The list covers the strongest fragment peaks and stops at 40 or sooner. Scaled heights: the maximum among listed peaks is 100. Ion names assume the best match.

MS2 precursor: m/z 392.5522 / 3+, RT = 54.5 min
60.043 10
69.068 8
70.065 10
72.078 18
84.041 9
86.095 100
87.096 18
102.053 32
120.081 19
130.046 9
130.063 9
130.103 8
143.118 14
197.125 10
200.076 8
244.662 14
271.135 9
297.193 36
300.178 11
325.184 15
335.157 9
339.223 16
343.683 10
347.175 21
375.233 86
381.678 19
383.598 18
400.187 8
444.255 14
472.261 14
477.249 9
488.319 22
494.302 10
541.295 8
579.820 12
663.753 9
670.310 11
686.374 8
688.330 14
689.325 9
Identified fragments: none
Best match: none found
Precursor neutral mass: 1174.635 Da

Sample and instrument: The sample originates from Morus alba. Sample details: material: suspension culture cells; extract: total protein, phenol extraction, tryptic digest. Protease used: trypsin. Setup: 6550 iFunnel Q-TOF LC/MS, CID.